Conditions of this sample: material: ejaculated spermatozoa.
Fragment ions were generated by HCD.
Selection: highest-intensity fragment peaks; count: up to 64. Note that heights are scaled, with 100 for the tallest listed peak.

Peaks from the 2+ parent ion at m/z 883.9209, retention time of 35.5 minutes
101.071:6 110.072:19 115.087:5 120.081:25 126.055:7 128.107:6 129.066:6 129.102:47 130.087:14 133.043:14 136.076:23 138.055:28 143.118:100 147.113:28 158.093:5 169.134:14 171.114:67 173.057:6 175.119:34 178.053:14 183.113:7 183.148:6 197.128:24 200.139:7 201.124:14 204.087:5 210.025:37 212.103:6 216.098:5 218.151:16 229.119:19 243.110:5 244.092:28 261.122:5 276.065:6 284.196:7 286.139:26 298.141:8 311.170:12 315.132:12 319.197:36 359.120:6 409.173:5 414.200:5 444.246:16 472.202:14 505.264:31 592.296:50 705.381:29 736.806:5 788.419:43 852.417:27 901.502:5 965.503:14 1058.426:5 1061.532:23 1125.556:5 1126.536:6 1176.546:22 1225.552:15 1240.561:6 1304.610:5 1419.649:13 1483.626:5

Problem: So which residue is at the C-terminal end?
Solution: Lysine, written K.

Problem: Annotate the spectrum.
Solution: 129.102 [y1-H2O], 130.087 [y1-NH3], 133.043 [immonium C(cam)], 143.118 [a2], 147.113 [y1], 171.114 [b2], 200.139 [y2-H2O], 201.124 [y2-NH3], 218.151 [y2], 244.092 [int. DGA], 284.196 [b3], 286.139 [int. LDG], 319.197 [y3], 359.120 [int. DGAD], 505.264 [y5], 592.296 [y6], 705.381 [y7], 788.419 [y8-CH4SO], 852.417 [y8], 901.502 [y9-CH4SO], 965.503 [y9], 1061.532 [y10-CH4SO], 1240.561 [y11], 1419.649 [y14-CH4SO]

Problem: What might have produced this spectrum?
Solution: AVLDGADC[Carbamidomethyl]IM[Oxidation]LSGETAK (0.99)

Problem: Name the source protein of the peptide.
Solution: Pyruvate kinase PKM (PKM, P14618), residues 351 to 367; number of other genes with the same peptide: 1.

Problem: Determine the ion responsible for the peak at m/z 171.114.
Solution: m/z 171.114 is labelled b2, which refers to the first 2 residues (AV), charge 1+.

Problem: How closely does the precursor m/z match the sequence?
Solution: The mass error is +2.6 ppm, as the calculated m/z is 883.9186.